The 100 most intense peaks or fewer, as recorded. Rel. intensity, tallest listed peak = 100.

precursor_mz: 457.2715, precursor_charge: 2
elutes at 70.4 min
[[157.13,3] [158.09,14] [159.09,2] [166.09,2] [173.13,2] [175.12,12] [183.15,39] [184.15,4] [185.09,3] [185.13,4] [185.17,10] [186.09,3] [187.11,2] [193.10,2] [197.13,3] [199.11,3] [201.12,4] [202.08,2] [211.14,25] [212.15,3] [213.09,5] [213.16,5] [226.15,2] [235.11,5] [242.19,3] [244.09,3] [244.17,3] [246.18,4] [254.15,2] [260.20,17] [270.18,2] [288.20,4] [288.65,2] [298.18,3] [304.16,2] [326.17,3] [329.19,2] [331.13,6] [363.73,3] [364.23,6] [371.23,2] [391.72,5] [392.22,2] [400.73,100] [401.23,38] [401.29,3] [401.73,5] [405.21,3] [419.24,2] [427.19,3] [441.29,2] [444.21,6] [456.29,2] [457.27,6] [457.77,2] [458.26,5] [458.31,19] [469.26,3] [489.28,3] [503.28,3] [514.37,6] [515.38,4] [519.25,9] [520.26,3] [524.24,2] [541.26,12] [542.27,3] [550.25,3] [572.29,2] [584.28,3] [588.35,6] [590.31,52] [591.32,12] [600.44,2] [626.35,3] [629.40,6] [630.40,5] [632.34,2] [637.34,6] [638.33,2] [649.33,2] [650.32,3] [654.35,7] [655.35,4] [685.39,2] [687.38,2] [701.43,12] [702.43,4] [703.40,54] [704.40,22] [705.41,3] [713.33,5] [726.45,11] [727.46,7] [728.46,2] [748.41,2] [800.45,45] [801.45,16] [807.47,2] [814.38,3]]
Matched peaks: 400.73 y7(2+), 703.40 y6, 590.31 y5, 800.45 y7, 183.15 a2, 401.23 y7(2+) 13C, 211.14 b2, 704.40 y6 13C, 260.20 y2, 801.45 y7 13C, 591.32 y5 13C, 541.26 internal PLSNE, 654.35 b6, 331.13 internal SNE, 444.21 internal LSNE, 457.27 p(2+), 391.72 y7-H2O(2+), 401.73 y7(2+) 13C2, 184.15 a2 13C, 201.12 internal LS, 655.35 b6 13C, 244.09 internal NE, 705.41 y6 13C2, 503.28 y4, 298.18 internal PLS, 212.15 b2 13C, 542.27 internal PLSNE 13C, 242.19 y2-H2O, 626.35 a6, 392.22 y7-H2O(2+) 13C, 685.39 y6-H2O, 457.77 p(2+) 13C, 371.23 y3-H2O, 173.13 internal LS-CO, 202.08 internal SN
Peptide: LPLSNELK
Conf.: 99%
PTMs: none | Formula: C41H72N10O13 | Calculated monoisotopic mass: 912.5280 Da | Mass error: +0.5 ppm | Matched intensity: 65% | Backbone bonds with an ion: 5 of 7 | Species: Aquifex aeolicus | Residues the ladder does not order: N5-E6, L7-K8

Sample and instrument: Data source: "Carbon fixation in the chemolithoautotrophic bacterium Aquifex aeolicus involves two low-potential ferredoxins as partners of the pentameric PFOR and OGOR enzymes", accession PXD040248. This sample is of Aquifex aeolicus origin. Recorded for this sample: strain: VF5; material: cells; medium: SME mineral medium with thiosulfate under H2/CO2; time: late exponential phase; extract: total protein extract (5% SDS), S-Trap digestion. Enzyme: trypsin. Acquisition: HCD on Q Exactive.